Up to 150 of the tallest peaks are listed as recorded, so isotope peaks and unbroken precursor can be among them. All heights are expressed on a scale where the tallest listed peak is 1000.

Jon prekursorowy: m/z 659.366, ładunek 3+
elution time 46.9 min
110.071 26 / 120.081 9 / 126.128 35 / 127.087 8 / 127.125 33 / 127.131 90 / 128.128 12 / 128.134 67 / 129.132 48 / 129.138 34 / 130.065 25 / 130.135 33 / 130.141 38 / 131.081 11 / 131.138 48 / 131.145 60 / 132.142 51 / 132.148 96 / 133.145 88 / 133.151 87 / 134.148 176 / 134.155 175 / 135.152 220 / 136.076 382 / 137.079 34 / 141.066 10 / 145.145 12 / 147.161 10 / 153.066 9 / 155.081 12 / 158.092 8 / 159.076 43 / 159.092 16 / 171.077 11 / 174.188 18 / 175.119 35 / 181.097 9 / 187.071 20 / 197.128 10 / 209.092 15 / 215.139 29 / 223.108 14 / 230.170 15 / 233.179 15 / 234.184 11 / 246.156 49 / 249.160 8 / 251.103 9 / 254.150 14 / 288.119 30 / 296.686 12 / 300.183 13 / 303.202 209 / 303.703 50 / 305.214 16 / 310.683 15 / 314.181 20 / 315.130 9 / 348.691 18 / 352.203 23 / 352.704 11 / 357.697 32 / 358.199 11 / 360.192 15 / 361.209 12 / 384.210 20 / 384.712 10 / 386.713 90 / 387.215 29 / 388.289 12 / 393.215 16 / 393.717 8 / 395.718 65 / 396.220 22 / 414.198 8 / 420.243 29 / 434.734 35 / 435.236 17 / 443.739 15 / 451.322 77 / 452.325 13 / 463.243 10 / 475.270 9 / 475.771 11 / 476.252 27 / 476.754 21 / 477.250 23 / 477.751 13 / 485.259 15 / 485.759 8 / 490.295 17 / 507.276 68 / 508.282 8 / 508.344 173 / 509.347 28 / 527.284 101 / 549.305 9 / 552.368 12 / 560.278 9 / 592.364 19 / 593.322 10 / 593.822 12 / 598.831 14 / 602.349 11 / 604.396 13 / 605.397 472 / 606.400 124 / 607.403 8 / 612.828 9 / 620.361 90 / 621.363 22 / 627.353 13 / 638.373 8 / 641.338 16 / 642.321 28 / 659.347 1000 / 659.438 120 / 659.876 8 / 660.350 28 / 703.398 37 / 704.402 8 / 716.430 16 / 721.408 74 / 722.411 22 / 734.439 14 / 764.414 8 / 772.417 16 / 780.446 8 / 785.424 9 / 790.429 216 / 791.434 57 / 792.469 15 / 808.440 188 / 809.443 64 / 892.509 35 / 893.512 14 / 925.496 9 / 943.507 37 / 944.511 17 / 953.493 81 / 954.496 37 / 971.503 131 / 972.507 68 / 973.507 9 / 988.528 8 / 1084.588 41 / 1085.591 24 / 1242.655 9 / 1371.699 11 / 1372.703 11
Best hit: (+304.21)-DSITSYLTGEPGK(+304.21)
Confidence in the match: 0.99
Modifications: a TMTpro tag on the N-terminus and a TMTpro tag on K13; Chemical formula: C75[13C]14H144N16[15N]4O29; From protein: Ankyrin-3 (Ank3, G5E8K5); Residues: 1819-1831; Neutral mass: 1975.076 Da
Ion assignments: 451.322 [y1]; 508.344 [y2]; 605.397 [y3]; 303.202 [y3²⁺]; 734.439 [y4]; 892.509 [y6]; 420.243 [b1]; 507.276 [b2]; 620.361 [b3]; 721.408 [b4]; 808.440 [b5]; 971.503 [b6]; 1084.588 [b7]; 1242.655 [b9]; 1371.699 [b10]; 716.430 [y4-H2O]; 602.349 [b3-H2O]; 703.398 [b4-H2O]; 790.429 [b5-H2O]; 953.493 [b6-H2O]; 592.364 [a3]; 780.446 [a5]; 943.507 [a6]; 127.087 [int(PG-CO)]; 131.081 [int(TG-CO)]; 141.066 [int(TG-H2O)]; 155.081 [int(PG)]; 159.076 [int(TG)]; 187.071 [int(GE)]; 197.128 [int(IT-H2O)]; 215.139 [int(IT)]; 223.108 [int(SY-CO)]; 251.103 [int(SY)]; 288.119 [int(TGE)]; 136.076 [immonium Y]; 305.214 [cleaved tag]; 126.128 [reporter]; 127.125 [reporter]; 127.131 [reporter]; 128.128 [reporter]; 128.134 [reporter]; 129.132 [reporter]; 129.138 [reporter]; 130.135 [reporter]; 130.141 [reporter]; 131.138 [reporter]; 131.145 [reporter]; 132.142 [reporter]; 132.148 [reporter]; 133.145 [reporter]; 133.151 [reporter]; 134.148 [reporter]; 134.155 [reporter]; 135.152 [reporter]; 137.079 [immonium Y 13C]; 303.703 [y3²⁺ 13C]; 452.325 [y1 13C]; 508.282 [b2 13C]; 509.347 [y2 13C]; 606.400 [y3 13C]; 607.403 [y3 13C2]; 621.363 [b3 13C]; 704.402 [b4-H2O 13C]; 722.411 [b4 13C]; 791.434 [b5-H2O 13C]; 809.443 [b5 13C]; 893.512 [y6 13C]; 944.511 [a6 13C]; 954.496 [b6-H2O 13C]; 972.507 [b6 13C]; 973.507 [b6 13C2]; 1085.591 [b7 13C]; 1372.703 [b10 13C]

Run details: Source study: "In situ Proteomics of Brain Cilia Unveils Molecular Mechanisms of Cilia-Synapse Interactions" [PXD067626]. Biological source: Mus musculus. Conditions of this sample: extract: streptavidin-enriched biotinylated proteins; fraction: fraction 5. Digestion enzyme: trypsin. The peptide ions were fragmented by HCD.